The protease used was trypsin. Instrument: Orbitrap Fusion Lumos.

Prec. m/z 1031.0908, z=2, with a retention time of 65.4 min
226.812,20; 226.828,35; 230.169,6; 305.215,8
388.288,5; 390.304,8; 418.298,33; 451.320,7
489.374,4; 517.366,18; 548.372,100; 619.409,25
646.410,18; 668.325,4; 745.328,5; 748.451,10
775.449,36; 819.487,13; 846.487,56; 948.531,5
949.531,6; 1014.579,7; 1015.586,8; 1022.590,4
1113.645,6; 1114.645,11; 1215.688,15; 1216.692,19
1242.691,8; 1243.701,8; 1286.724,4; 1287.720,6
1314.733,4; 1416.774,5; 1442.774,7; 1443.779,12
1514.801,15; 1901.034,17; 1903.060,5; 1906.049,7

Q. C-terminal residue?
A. It is lysine (K).

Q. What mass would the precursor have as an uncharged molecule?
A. 2060.167 Da [(m/z − 1.00728) × 2].

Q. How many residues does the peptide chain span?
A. 14 residues in total.

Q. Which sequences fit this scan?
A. {"(+304.21)-LVEEAPAVEAEAPK(+304.21)": 0.99}

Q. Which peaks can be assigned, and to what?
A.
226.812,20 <?>; 226.828,35 <?>; 230.169,6 <?>; 305.215,8 <intact tag>
388.288,5 <?>; 390.304,8 <a1>; 418.298,33 <b1>; 451.320,7 <y1>
489.374,4 <a2>; 517.366,18 <b2>; 548.372,100 <y2>; 619.409,25 <y3>
646.410,18 <b3>; 668.325,4 <?>; 745.328,5 <?>; 748.451,10 <y4>
775.449,36 <b4>; 819.487,13 <y5>; 846.487,56 <b5>; 948.531,5 <y6>
949.531,6 <y6 isotope>; 1014.579,7 <b7>; 1015.586,8 <b7 isotope>; 1022.590,4 <?>
1113.645,6 <b8>; 1114.645,11 <?>; 1215.688,15 <y9>; 1216.692,19 <y9 isotope>
1242.691,8 <b9>; 1243.701,8 <b9 isotope>; 1286.724,4 <y10>; 1287.720,6 <y10 isotope>
1314.733,4 <?>; 1416.774,5 <?>; 1442.774,7 <b11>; 1443.779,12 <b11 isotope>
1514.801,15 <?>; 1901.034,17 <?>; 1903.060,5 <?>; 1906.049,7 <?>